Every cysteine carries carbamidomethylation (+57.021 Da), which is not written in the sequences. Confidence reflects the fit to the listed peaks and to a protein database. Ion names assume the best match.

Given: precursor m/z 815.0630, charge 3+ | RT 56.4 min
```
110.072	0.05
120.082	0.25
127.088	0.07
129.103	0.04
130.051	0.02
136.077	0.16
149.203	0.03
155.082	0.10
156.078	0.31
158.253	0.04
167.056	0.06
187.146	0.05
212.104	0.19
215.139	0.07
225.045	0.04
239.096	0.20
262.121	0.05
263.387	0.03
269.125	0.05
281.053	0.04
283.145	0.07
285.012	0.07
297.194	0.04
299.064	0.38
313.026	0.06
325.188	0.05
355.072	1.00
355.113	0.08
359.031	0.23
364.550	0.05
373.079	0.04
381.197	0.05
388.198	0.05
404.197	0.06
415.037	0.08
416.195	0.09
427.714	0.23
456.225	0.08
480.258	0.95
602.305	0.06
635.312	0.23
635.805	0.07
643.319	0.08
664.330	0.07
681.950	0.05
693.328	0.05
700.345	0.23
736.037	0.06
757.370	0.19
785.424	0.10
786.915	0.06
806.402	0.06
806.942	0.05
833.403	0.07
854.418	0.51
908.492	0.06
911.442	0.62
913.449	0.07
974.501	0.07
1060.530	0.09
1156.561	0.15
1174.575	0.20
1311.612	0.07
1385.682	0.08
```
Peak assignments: 156.078 [y1]; 480.258 [y5]; 643.319 [y6]; 700.345 [y7]; 757.370 [y8]; 854.418 [y9]; 427.714 [y9 2+]; 911.442 [y10]; 456.225 [y10 2+]; 635.312 [y14 2+]; 262.121 [b3]; 833.403 [b10]; 1060.530 [b13]; 1174.575 [b15]; 1385.682 [b18]; 1156.561 [b15-H2O]; 127.088 [int. GP-CO]; 155.082 [int. GP]; 212.104 [int. GGP]; 269.125 [int. GGPG]; 325.188 [int. LGGP]; 416.195 [int. PGGFG]; 110.072 [Imm-H]; 120.082 [Imm-F]; 136.077 [Imm-Y]
Leading candidate: FGGFGGPGGVGGLGGPGGFGPGGYPGGIH (fairly high, 90%)
Modifications: none | Chemical formula: C113H155N31O31 | Explained intensity: 58% | Bonds covered: 12 of 28 | Source protein: Keratin, type II cytoskeletal 2 epidermal (KRT2, P35908) | Taxon: Homo sapiens | Order taken from the database: F1-G3, F4-V10, G11-L13, P16-G18, P25-I28

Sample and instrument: Species: Homo sapiens. Ions fragmented via HCD.